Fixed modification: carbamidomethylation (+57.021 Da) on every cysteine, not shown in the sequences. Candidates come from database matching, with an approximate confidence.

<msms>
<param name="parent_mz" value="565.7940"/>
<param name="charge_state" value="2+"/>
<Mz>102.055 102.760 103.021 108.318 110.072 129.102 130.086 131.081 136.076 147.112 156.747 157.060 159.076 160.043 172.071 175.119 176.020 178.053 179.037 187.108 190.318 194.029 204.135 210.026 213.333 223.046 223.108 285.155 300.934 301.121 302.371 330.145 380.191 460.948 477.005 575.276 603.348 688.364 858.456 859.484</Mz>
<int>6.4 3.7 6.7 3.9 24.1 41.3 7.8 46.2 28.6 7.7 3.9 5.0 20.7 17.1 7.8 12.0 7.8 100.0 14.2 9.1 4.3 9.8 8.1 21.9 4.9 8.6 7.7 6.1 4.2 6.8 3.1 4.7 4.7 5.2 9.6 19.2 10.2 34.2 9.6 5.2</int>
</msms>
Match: SANGLLNEQGK (99%)
Mods: none
Calculated monoisotopic mass: 1129.5728 Da
Precursor error: +0.6 ppm
Order not shown by the fragments: S1-A2, N7-Q9
Annotation: 102.055 = Imm-E; 129.102 = y1-H2O; 130.086 = y1-NH3; 131.081 = a2; 147.112 = y1; 159.076 = b2; 187.108 = y2-NH3; 204.135 = y2; 285.155 = int NGL; 330.145 = b4; 575.276 = y5; 688.364 = y6; 858.456 = y8

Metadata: The proteins were cleaved with trypsin. MS used: Orbitrap Fusion. Fragment m/z values are singly charged equivalents where a charge could be assigned, and as recorded otherwise.